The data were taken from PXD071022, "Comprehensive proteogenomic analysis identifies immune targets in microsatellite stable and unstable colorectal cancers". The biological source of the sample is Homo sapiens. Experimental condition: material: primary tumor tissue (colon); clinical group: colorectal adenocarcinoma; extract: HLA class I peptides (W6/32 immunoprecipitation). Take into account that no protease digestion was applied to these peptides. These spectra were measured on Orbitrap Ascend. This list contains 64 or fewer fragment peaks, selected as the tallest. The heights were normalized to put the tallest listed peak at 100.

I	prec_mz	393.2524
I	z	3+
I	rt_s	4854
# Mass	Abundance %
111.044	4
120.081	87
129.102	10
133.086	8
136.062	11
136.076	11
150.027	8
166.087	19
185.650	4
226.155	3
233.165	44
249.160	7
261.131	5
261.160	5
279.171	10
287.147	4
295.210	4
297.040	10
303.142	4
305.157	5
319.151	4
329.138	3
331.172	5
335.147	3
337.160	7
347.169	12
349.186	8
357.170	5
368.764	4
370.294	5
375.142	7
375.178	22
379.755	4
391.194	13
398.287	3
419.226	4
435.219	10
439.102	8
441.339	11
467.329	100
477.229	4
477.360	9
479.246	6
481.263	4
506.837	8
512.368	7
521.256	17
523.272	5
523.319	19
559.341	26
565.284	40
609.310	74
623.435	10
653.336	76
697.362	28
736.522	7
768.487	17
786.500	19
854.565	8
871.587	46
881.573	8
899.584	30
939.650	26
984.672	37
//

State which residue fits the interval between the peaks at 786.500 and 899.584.
The step is 113.084; leucine or isoleucine (L/I) has residue mass 113.084 and matches it.

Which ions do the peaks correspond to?
166.087 -> y1+ +F, 279.171 -> y2+ +L, 398.287 -> b3+ +RKL, 623.435 -> b5+ +PK, 786.500 -> b6+ +Y, 899.584 -> b7+ +L, 506.837 -> b8++ +L, 261.160 -> y2-H2O+, 768.487 -> b6-H2O+, 881.573 -> b7-H2O+, 370.294 -> a3+, 871.587 -> a7+, 120.081 -> immonium F, 136.076 -> immonium Y

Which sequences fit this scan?
RKLPKYLLF, very high

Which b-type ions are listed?
b3, b5, b6, b7 and b8.

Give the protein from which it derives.
Diamine oxidase [copper-containing] (AOC1, P19801), residues 571 to 579.